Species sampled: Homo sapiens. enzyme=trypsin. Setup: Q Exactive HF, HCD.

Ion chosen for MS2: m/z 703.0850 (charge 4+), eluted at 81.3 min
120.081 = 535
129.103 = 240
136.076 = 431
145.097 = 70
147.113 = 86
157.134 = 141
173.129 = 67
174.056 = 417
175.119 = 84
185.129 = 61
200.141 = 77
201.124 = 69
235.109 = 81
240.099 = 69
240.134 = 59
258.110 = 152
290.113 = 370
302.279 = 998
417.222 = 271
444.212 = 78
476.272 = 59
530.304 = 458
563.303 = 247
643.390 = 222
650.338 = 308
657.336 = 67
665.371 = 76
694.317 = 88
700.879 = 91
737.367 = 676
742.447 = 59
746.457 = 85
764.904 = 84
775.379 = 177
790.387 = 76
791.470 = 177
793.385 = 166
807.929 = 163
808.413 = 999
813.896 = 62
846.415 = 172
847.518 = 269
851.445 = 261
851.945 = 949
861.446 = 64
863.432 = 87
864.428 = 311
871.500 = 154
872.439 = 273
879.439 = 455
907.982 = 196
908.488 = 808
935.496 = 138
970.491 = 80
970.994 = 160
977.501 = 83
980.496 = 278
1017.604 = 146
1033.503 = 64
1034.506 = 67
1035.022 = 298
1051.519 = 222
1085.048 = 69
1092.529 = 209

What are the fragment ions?
Imm-F = 120.081, y1-H2O = 129.103, Imm-Y = 136.076, y1 = 147.113, int. AL-CO = 157.134, int. SL-CO = 173.129, int. AL = 185.129, int. SL = 201.124, b2-H2O = 240.134, y4 = 476.272, y5 = 563.303, y6 = 650.338, b5 = 694.317, y7 = 737.367, b6-H2O = 775.379, y8-H2O = 790.387, b6 = 793.385, y8 = 808.413, b7-H2O = 846.415, y9-H2O = 861.446, b7 = 864.428, y9 = 879.439, b8 = 977.501, y10 = 980.496, y11-H2O = 1033.503, y11-NH3 = 1034.506, y11 = 1051.519, b9 = 1092.529

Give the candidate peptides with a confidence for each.
EKLC(+57.02)YVALDFENEM(+15.99)ATAASSSSLEK
Estimated confidence: strong
Lower-ranked matches: n/a

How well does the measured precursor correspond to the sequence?
m/z (calc) = 703.0781; error = +9.8 ppm.

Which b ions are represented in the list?
b5, b6, b7, b8 and b9.

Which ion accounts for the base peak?
The signal at m/z 808.413 corresponds to y8, namely the last 8 residues (ASSSSLEK), charge 1+.

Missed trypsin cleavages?
1, on the C-terminal side of K2.